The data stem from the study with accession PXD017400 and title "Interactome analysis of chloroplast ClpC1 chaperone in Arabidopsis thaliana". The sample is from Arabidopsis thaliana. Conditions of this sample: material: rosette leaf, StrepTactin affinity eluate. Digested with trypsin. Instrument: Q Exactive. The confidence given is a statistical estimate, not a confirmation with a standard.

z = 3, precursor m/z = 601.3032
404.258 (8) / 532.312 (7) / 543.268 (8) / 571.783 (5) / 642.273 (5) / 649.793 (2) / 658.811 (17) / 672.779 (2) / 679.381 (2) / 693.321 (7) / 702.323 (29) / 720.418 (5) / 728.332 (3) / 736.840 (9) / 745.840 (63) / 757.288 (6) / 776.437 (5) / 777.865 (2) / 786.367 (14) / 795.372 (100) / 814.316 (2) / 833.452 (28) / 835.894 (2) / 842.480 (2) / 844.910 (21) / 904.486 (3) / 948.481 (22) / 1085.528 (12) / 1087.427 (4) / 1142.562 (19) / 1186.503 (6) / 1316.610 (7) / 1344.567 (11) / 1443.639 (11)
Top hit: IVVSSC[+71.0371]GHDGPFGATGVK [90%]
Molecular formula: C78H124N22O25S; Intensity explained: 86%; Backbone bonds with an ion: 13 of 17; Organism: Arabidopsis thaliana; Stretches of unproven order: G13-A14, T15-K18
Ion assignments: 404.258 = y4, 532.312 = y6, 679.381 = y7, 776.437 = y8, 833.452 = y9, 948.481 = y10, 1085.528 = y11, 543.268 = y11^2, 1142.562 = y12, 571.783 = y12^2, 1316.610 = y13, 658.811 = y13^2, 702.323 = y14^2, 745.840 = y15^2, 795.372 = y16^2, 844.910 = y17^2, 649.793 = y13-H2O^2, 693.321 = y14-H2O^2, 736.840 = y15-H2O^2, 786.367 = y16-H2O^2, 835.894 = y17-H2O^2